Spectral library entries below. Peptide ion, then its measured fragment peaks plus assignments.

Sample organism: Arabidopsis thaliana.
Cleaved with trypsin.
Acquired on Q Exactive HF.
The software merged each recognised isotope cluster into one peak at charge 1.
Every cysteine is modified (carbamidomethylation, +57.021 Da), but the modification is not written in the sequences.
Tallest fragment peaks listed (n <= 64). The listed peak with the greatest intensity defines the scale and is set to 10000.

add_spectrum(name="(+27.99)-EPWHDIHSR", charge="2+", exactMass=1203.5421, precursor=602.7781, mz_array=[1648.77,1204.54,1186.53,1158.54,1047.51,1030.49,1002.55,1002.54,963.47,962.48,961.49,955.49,950.46,889.48,867.40,781.39,780.37,776.39,764.38,750.38,734.38,733.37,700.34,699.85,693.24,682.31,648.37,627.32,613.33,550.24,539.23,512.29,475.73,458.26,399.21,357.17,341.22,315.17,297.16,284.14,276.17,262.15,255.10,244.16,242.15,228.13,223.11,219.15,202.08,201.12,200.14,175.12,174.09,173.13,147.11,136.08,131.12,131.08,130.09,129.10,120.08,110.07,86.10,84.08], intensity_array=[396,10000,1385,478,1906,645,638,507,270,696,289,423,553,543,712,335,434,642,4165,263,469,302,254,511,403,290,381,1980,856,260,370,914,299,474,674,563,327,671,364,304,471,491,1221,435,610,516,414,298,669,271,463,708,316,468,618,2106,403,408,261,1550,522,1340,2183,412], assignment=["","","","","y8+","y8-NH3+","","","","","","","y7+","","","","","","y6+","","","","","","","","","y5+","","","","y4+","y7++","","y3+","","","","","","","y2+","b2+","","","","","","","","","y1+","","","","","","","","","","imm. H","imm. L/I",""])
Confidence in the match: 85%

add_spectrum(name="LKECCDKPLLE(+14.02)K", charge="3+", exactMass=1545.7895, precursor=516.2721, mz_array=[1546.82,1528.77,1433.71,1416.69,1305.62,1287.61,1257.63,1215.58,1176.57,1032.59,1016.53,1012.54,884.49,858.48,856.50,806.32,785.42,757.42,741.49,713.43,708.84,693.23,672.33,613.39,572.77,564.34,563.33,529.31,479.24,467.29,467.22,435.23,434.74,416.22,403.25,393.22,371.23,354.14,341.09,324.23,320.17,307.20,303.14,290.17,290.08,276.07,272.16,258.14,254.15,242.19,240.13,240.10,226.12,225.16,211.14,183.15,175.12,147.11,136.08,130.09,129.10,129.07,116.07,110.07], intensity_array=[5361,192,3909,336,2512,1956,335,248,757,10000,253,627,129,227,293,311,623,116,243,568,233,129,233,1467,116,480,391,277,118,129,131,2169,297,356,352,395,128,1394,181,216,319,450,361,508,202,136,589,231,138,456,112,120,113,129,327,263,704,1395,326,994,5415,251,355,231], assignment=["","","y11+","y11-NH3+","y10+","y10-H2O+","b10+","","y9+","","","","","","","b6+","","","y6+","","y11-NH3++","","","y5+","b9++","","","","","int. PLLE(+14.02)","","","","","y3+","","b3+","","","int. PLL","","y5++","","y2+","","","y2-H2O+","","","b2+","","","","b2-NH3+","","","","y1+","","y1-NH3+","y1-H2O+","","",""])
Confidence in the match: 90%